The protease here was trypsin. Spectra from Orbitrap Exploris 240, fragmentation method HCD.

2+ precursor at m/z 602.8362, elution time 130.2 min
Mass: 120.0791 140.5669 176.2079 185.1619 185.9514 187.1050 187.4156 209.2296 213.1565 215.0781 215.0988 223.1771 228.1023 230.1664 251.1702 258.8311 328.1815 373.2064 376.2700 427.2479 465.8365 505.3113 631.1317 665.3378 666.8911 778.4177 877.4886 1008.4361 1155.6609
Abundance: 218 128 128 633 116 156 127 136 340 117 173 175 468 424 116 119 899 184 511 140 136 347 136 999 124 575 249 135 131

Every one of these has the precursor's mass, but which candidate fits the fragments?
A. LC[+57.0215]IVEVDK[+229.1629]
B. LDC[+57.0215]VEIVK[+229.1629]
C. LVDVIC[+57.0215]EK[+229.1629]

Answer: C

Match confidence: 0.99
Ion assignments: 185.1619 (a2); 187.1050 (int(VD-CO)); 213.1565 (b2); 215.0988 (int(VD)); 230.1664 (whole tag); 328.1815 (b3); 376.2700 (y1); 427.2479 (b4); 505.3113 (y2); 665.3378 (y3); 778.4177 (y4); 877.4886 (y5)